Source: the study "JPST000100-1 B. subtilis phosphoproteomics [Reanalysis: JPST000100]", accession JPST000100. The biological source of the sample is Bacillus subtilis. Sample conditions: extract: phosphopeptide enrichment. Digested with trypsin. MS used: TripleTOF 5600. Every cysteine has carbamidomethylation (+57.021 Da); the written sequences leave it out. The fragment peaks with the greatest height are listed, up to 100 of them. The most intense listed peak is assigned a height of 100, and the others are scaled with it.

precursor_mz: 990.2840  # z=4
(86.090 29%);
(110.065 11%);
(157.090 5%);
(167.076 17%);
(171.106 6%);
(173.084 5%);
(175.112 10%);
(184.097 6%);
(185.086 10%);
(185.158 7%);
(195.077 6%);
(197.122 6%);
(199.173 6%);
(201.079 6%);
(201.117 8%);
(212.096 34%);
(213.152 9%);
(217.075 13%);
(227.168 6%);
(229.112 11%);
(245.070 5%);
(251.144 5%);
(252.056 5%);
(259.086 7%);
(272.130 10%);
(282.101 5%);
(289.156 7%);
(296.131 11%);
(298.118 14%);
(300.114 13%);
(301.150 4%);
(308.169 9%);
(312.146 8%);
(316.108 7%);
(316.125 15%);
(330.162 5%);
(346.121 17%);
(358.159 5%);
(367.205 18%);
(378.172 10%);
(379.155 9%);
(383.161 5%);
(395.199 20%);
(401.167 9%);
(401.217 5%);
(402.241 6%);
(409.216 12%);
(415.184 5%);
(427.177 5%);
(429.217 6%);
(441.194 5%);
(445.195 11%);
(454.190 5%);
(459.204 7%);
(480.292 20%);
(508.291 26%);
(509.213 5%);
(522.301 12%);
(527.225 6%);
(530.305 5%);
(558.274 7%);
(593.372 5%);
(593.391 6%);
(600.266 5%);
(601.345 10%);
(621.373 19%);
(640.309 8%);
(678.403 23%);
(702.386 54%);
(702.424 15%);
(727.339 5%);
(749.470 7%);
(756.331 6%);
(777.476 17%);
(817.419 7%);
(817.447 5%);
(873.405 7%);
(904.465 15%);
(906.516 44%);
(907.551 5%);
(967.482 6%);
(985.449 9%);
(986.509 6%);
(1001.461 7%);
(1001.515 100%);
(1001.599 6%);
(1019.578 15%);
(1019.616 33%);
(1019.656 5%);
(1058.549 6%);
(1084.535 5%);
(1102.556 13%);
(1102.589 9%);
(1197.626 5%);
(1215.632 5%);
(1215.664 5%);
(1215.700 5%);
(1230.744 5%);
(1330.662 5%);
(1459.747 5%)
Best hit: VTGHLLGVEIPNPSMISEEVIIVAEDLTPSDTAQLNR
Assignment confidence: probable
PTMs: none | Elemental formula: C172H285N45O59S | Calculated monoisotopic mass: 3957.0405 Da | Precursor mass error: +16.8 ppm | Intensity explained: 44% | Protein match: Phosphoenolpyruvate-protein phosphotransferase (ptsI, P08838) | Order taken from the database: V1-H4, P11-E25, L35-R37
Fragment matches: [(402.241, "y3"), (530.305, "y4"), (601.345, "y5"), (702.386, "y6"), (817.419, "y7"), (409.216, "y7++"), (904.465, "y8"), (1001.515, "y9"), (1102.556, "y10"), (1215.632, "y11"), (1330.662, "y12"), (395.199, "b4"), (508.291, "b5"), (621.373, "b6"), (678.403, "b7"), (777.476, "b8"), (906.516, "b9"), (1019.578, "b10"), (272.130, "y2-NH3"), (1084.535, "y10-H2O"), (1197.626, "y11-H2O"), (480.292, "a5"), (749.470, "a8"), (301.150, "internal TAQ"), (401.167, "internal TPSD"), (415.184, "internal VAED"), (429.217, "internal PSMI"), (445.195, "internal SEEV"), (600.266, "internal PSDTAQ")]